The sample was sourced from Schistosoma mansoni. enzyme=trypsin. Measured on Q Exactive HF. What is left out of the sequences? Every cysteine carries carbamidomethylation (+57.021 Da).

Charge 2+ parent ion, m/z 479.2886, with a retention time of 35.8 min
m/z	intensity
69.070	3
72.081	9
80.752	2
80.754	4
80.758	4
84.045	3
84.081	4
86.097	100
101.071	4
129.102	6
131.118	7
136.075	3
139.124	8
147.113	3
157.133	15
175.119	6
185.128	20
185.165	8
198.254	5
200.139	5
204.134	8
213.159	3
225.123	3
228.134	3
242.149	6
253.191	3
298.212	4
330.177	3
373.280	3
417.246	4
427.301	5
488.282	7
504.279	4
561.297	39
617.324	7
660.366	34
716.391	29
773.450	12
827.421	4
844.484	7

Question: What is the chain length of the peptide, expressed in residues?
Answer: Residues: 11.

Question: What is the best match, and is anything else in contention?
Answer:
* IAIVGSGGVGK (confidence 0.99)

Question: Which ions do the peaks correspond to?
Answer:
- 72.081: imm(V)
- 84.081: imm(K-17)
- 86.097: imm(L/I)
- 129.102: y1-18
- 147.113: y1
- 157.133: a2
- 185.128: b2
- 185.165: int(IV-28)
- 204.134: y2
- 213.159: int(IV)
- 298.212: b3
- 417.246: y5
- 504.279: y6
- 561.297: y7
- 660.366: y8
- 773.450: y9
- 844.484: y10

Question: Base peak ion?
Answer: Peak at m/z 86.097, assigned imm(L/I): the immonium ion of leucine or isoleucine.

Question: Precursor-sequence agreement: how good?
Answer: The calculated m/z equals 479.2900; accordingly, the error equals -3.0 ppm.

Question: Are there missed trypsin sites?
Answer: No missed cleavages.

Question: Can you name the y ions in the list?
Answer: y1, y2, y5, y6, y7, y8, y9 and y10.